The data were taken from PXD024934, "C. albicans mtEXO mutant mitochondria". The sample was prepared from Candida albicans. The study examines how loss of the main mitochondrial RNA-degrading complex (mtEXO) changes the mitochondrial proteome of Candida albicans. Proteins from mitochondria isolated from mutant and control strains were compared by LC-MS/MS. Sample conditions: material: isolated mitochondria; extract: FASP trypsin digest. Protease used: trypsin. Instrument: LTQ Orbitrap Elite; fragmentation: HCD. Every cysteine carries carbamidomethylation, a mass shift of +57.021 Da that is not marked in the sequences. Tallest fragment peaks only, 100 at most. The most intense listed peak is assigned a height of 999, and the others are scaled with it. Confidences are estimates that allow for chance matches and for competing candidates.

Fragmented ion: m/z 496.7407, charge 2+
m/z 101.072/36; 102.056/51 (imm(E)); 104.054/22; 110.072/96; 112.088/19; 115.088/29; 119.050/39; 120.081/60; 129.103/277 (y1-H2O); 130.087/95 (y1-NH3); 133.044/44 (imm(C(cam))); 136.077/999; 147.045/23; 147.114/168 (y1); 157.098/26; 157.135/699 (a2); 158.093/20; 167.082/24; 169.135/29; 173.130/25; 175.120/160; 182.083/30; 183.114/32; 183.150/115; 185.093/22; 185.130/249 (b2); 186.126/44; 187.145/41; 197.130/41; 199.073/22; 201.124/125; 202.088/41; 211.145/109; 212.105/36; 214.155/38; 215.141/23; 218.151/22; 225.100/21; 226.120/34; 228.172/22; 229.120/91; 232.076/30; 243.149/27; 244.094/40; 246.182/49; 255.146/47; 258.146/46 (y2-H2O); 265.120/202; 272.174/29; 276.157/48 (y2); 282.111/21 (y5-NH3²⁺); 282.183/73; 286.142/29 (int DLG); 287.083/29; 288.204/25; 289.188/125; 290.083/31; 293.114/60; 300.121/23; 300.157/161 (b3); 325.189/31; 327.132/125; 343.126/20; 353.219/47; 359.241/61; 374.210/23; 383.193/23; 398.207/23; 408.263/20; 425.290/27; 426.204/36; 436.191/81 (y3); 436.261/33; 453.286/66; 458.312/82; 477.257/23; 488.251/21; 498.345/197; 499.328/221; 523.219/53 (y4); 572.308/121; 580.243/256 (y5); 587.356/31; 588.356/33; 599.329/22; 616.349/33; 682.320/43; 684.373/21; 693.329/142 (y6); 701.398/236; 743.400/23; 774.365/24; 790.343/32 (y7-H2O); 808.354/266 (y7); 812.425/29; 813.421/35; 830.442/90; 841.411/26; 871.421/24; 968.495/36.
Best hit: ALDLGSCEK [confident, 99%]
Modifications: only the fixed ones | Theoretical neutral mass: 991.4644 Da | Cleavages seen: 7 of 8 | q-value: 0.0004 | From protein: Translation termination factor eRF1 (ERF1, Q59ZH8) | Position in protein: 309-317 | Neutral mass: 991.467 Da
Further peaks fit a co-eluting peptide: YENEVALR, charge 2, m/z 497.26; its peaks: y1 175.120; y2 288.204; b2 293.114; y3 359.241; y4 458.312; y5 587.356; y6 701.398; y7 830.442